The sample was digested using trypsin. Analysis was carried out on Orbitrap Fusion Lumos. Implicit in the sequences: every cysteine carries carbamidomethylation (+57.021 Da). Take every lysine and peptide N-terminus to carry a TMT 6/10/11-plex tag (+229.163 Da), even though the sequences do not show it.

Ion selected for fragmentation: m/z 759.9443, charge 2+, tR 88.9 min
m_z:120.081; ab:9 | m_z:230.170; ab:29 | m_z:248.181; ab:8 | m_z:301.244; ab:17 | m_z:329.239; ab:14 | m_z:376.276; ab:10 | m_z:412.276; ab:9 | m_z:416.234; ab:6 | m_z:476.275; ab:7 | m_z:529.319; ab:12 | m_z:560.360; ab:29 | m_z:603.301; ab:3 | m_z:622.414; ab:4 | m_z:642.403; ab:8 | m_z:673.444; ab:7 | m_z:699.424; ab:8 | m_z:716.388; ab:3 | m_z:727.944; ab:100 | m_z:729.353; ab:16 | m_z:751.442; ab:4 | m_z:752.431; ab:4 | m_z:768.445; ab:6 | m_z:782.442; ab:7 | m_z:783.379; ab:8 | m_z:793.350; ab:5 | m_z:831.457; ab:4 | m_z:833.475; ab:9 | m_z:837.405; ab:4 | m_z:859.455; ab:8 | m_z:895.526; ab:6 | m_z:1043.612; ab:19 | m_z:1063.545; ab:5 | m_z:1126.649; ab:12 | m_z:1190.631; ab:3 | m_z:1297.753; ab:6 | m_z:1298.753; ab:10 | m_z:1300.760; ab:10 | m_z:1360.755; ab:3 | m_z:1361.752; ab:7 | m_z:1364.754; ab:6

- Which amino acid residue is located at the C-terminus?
  Lysine, written K.

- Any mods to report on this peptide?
  Yes. To be listed: oxidation on M2.

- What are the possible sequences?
  VM[Oxidation]PICLPSK [high]

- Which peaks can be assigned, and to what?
  230.170: whole tag, 301.244: a1, 329.239: b1, 376.276: y1, 412.276: b2-CH4SO, 476.275: b2, 560.360: y3, 622.414: b4-CH4SO, 673.444: y4, 727.944: parent-CH4SO++, 782.442: b5-CH4SO, 833.475: y5, 895.526: b6-CH4SO, 1043.612: y7, 1126.649: y8-CH4SO

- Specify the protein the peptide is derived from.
  Haptoglobin (E3UTY9), residues 203 to 211.